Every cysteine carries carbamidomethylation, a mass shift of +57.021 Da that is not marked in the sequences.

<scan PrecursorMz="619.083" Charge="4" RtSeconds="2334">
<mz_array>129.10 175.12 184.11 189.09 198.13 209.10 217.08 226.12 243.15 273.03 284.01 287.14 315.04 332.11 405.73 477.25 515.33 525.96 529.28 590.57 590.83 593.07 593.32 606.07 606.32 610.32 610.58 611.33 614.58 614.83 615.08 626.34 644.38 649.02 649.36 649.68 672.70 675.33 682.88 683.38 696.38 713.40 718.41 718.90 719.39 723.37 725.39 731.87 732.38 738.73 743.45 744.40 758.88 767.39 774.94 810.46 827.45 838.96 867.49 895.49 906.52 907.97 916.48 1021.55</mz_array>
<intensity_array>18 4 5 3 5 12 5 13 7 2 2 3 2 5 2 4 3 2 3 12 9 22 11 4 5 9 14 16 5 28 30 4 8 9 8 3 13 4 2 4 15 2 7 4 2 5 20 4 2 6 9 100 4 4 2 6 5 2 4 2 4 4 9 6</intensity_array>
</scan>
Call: NKGSAALGGALALAERSSREGSSQR - 0.99
Modifications: none | Molecular formula: C99H173N37O37 | Calculated monoisotopic mass: 2472.2793 Da | From protein: Mitotic-spindle organizing protein 2B (MZT2B, Q6NZ67) | Residues: 109-133 | Protein's organism: Homo sapiens | Neutral mass: 2472.303 Da
Annotated peaks: 175.12 y1, 226.12 b2-NH3, 243.15 b2, 287.14 internal-GSAA, 477.25 y4, 529.28 b6, 590.57 y24⁴⁺, 590.83 y24⁴⁺+i, 611.33 y18³⁺, 614.58 precursor-H2O⁴⁺, 614.83 precursor-NH3⁴⁺, 615.08 precursor-NH3⁴⁺+i, 649.02 y19³⁺, 672.70 y20³⁺, 675.33 y12²⁺, 696.38 y21³⁺, 723.37 y13-NH3²⁺, 725.39 y22³⁺, 744.40 y23³⁺, 758.88 y14-NH3²⁺, 827.45 b10, 907.97 y18-NH3²⁺, 916.48 y18²⁺

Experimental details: Biological source: Homo sapiens. Proteins were digested with trypsin. Fragment ions were generated by HCD.